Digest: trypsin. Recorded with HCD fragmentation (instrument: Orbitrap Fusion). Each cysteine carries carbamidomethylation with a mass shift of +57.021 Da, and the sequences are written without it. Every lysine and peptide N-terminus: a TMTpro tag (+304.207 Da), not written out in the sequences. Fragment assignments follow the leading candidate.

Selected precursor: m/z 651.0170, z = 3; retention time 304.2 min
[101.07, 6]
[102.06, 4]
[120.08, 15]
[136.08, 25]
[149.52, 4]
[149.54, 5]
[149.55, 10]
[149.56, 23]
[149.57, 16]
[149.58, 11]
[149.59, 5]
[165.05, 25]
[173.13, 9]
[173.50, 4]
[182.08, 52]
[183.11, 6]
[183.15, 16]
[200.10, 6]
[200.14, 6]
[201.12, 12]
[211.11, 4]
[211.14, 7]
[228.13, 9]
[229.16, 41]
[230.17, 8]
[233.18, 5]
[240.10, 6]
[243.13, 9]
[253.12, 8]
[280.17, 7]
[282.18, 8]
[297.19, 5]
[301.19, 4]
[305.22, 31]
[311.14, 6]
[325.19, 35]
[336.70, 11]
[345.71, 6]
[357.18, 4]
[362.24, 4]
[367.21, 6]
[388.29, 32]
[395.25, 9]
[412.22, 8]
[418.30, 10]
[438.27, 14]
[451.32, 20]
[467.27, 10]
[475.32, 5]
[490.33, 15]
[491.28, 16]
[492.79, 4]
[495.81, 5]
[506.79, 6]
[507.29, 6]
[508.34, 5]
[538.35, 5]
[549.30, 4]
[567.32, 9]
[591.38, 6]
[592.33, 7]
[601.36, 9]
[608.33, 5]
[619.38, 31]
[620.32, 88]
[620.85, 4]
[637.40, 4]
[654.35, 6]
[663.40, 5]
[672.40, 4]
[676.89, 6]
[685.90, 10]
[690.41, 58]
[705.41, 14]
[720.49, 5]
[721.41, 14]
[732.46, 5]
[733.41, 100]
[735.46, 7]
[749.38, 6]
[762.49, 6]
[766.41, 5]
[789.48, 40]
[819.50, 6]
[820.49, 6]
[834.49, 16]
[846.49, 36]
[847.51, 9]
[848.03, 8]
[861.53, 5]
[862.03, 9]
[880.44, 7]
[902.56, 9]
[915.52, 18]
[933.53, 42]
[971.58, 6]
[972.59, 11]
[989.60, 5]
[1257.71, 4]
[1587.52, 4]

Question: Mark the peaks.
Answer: 101.07 = Imm-Q, 102.06 = Imm-E, 136.08 = Imm-Y, 182.08 = y(1), 253.12 = y(2), 305.22 = intact tag, 325.19 = int(PLN), 357.18 = int(NLE), 362.24 = b(1), 412.22 = int(SPLN), 438.27 = int(PLNL), 491.28 = b(2), 567.32 = int(PLNLE), 592.33 = a(3), 620.32 = b(3), 705.41 = a(4), 733.41 = b(4), 846.49 = b(5), 915.52 = b(6)-H2O, 933.53 = b(6), 1257.71 = b(9)

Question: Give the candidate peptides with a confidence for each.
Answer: GEELLSPLNLEQAAY, probability 99%

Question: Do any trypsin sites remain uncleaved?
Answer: No site was missed.

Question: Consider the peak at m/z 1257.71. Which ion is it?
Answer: m/z 1257.71, ion b(9), the first 9 residues (GEELLSPLN), charge 1+.